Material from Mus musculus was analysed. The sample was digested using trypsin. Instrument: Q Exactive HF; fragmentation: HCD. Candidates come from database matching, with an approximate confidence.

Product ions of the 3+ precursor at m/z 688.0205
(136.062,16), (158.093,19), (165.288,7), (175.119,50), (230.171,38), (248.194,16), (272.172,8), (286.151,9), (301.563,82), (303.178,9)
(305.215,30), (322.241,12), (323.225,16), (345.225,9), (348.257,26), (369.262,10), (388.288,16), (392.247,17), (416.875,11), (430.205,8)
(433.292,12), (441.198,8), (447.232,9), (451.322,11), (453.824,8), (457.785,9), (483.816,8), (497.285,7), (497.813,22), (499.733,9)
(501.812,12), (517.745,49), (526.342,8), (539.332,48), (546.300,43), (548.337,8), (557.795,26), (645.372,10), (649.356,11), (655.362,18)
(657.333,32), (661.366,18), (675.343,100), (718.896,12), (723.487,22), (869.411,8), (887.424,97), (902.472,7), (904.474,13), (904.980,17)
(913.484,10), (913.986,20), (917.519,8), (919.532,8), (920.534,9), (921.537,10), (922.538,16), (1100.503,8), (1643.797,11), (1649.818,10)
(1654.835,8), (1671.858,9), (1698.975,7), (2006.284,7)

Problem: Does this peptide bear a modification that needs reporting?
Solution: Yes, the peptide bears a TMTpro tag on the N-terminus, a TMTpro tag on K1 and phosphorylation on T4.

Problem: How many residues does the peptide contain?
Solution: 12 residues in total.

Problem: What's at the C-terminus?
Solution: Arginine, i.e. R.

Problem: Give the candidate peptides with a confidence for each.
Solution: [TMTpro]-K[TMTpro]QET[Phospho]PDEVGSQR (99%)

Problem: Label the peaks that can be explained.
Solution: 158.093 = y1-NH3; 175.119 = y1; 286.151 = y2-NH3; 303.178 = y2; 305.215 = whole tag; 369.262 = b1²⁺; 430.205 = y4-NH3; 433.292 = b2²⁺; 441.198 = internal PDEV; 447.232 = y4; 497.813 = b3²⁺; 539.332 = b4-H3PO4²⁺; 546.300 = y5; 645.372 = b6-H3PO4²⁺; 655.362 = parent-H3PO4³⁺; 657.333 = y6-H2O; 675.343 = y6; 869.411 = y8-H2O; 887.424 = y8; 1654.835 = b9-H2O

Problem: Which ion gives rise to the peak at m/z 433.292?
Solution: The identity of the m/z 433.292 peak is b2²⁺: the first 2 residues (KQ), charge 2+.

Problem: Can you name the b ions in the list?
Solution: b1, b2 and b3.